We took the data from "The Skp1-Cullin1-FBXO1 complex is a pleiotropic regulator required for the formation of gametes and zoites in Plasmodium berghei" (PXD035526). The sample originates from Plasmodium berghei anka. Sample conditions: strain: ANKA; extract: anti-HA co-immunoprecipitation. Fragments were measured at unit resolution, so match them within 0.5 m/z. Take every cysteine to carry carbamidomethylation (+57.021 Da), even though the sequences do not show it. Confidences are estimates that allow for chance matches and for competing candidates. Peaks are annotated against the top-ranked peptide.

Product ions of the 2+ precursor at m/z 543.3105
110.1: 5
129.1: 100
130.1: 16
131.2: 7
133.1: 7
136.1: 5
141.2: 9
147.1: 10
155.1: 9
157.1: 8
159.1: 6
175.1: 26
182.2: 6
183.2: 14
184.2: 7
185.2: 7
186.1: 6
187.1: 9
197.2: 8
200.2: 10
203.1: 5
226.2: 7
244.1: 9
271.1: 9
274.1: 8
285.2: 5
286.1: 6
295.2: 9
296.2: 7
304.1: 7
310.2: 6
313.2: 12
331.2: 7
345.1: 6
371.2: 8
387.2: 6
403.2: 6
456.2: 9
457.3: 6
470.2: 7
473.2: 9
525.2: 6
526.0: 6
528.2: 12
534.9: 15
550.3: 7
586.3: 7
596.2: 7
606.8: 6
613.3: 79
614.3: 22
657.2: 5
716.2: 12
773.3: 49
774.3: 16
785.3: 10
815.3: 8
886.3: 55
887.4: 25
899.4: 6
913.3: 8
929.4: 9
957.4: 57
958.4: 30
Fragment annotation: 157.1 is y1-H2O, 175.1 is y1, 182.2 is b2-H2O, 183.2 is b2-NH3, 200.2 is b2, 285.2 is a3, 286.1 is y2-H2O, 295.2 is b3-H2O, 304.1 is y2, 313.2 is b3, 387.2 is y6^2+, 403.2 is y3, 456.2 is b4-NH3 or b8^2+, 473.2 is b4, 596.2 is y5-NH3, 613.3 is y5, 614.3 is y5 isotope, 773.3 is y6, 774.3 is y6 isotope, 886.3 is y7, 887.4 is y7 isotope, 957.4 is y8, 958.4 is y8 isotope
Putative peptide: KALCPIVER
Posterior probability: 0.99
Other possibilities: none in contention
Modifications: only the fixed ones
Monoisotopic mass: 1084.6063 Da
Bond coverage: 7 of 8
Observed mass: 1084.606 Da
Residues the ladder does not order: P5-I6